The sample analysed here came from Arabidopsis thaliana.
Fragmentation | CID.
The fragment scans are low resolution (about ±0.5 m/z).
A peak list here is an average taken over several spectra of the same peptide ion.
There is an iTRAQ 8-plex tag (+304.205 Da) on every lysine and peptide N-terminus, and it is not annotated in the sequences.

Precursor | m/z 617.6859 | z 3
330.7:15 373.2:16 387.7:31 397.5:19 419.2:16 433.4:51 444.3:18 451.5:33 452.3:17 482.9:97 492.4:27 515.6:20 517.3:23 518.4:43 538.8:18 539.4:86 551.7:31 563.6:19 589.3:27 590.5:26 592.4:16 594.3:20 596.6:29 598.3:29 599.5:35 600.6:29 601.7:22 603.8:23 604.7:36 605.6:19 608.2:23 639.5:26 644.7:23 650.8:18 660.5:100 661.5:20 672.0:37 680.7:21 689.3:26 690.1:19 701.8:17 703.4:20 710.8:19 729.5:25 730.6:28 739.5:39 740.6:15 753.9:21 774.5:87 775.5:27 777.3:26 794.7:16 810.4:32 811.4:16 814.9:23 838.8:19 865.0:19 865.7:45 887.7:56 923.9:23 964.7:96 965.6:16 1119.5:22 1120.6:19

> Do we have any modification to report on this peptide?
No.

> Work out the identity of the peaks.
{"y4": 492.4, "y6 +PA": 660.5, "y7 +N": 774.5, "y7^2+": 387.7, "y8 +I": 887.7, "y8^2+": 444.3, "b4": 794.7, "b5 +A": 865.7, "b6 +V": 964.7, "b7^2+ +I": 539.4, "b8^2+ +N": 596.6, "b10^2+ +PA": 680.7, "b12^2+ +FL": 810.4, "y6 13C": 661.5, "y7 13C": 775.5, "b6 13C": 965.6}

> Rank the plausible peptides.
NLDFAVINPAFLGR (firm)